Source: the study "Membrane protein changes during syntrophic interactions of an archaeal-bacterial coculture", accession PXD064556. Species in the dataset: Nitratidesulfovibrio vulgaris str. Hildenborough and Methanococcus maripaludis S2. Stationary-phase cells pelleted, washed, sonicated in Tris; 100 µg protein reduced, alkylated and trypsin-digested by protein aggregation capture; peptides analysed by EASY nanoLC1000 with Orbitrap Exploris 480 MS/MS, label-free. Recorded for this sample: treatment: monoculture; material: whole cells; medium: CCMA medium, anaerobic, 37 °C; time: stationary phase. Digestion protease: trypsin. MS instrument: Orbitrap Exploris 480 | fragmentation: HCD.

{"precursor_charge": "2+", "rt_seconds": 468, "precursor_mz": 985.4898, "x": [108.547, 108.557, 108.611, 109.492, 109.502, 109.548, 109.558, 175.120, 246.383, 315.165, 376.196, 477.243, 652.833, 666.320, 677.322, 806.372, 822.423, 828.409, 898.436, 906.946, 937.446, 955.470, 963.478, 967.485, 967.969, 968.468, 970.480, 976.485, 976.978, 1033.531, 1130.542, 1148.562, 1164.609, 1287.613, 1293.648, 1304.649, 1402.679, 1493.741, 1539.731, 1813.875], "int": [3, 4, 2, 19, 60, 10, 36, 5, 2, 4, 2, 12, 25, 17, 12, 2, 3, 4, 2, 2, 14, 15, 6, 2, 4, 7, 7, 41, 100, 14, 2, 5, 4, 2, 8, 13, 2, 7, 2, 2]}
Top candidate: SVQVHDRDVKEAETNSR - firm
Mods: none | Molecular formula: C79H132N28O31 | Mass error: +1.9 ppm | Cleavages seen: 9 of 16 | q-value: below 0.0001 | Protein match: Elongation factor Tu, domain 2 (MMP0738, Q6LZ91) | Residues whose order the peaks leave open: S1-Q3, V4-D6, V9-K10, A12-E13, N15-S16
Fragment ions:
mz,ion
175.120,y1
315.165,b3
376.196,y3
477.243,y4
652.833,y11(2+)
666.320,b6
677.322,y6
806.372,y7
822.423,b7
828.409,y14(2+)
898.436,b16(2+)
937.446,b8
976.485,precursor-H2O(2+)
976.978,precursor-NH3(2+)
1033.531,y9
1130.542,y10-H2O
1148.562,y10
1164.609,b10
1287.613,y11-NH3
1293.648,b11
1304.649,y11
1402.679,y12-NH3
1493.741,b13
1539.731,y13-NH3